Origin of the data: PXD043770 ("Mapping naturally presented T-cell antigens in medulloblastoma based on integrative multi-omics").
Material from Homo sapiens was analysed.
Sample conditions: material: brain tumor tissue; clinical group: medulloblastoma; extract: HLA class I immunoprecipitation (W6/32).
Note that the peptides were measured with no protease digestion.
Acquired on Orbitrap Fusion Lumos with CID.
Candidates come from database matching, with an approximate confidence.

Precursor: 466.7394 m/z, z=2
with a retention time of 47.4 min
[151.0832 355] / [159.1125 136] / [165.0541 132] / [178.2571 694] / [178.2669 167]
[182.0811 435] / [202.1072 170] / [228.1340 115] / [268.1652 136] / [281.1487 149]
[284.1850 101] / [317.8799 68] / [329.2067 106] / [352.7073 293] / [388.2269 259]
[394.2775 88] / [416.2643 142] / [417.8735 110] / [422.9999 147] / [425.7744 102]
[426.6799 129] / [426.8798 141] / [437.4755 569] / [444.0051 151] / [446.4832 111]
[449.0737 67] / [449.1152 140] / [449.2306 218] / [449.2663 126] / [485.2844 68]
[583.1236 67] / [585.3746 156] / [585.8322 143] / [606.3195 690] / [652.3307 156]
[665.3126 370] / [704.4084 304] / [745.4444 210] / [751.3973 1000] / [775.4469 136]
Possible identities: {"APVPTGEVY": "90%"}
Modifications: none | Elemental formula: C43H65N9O14 | Calculated monoisotopic mass: 931.4651 Da | Precursor error: -0.9 ppm | Intensity explained: 25% | Bonds covered: 3 of 8 | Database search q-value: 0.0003
Fragment matches: 182.0811 [y1]; 281.1487 [y2]; 665.3126 [y6]; 268.1652 [b3]; 652.3307 [b7]; 751.3973 [b8]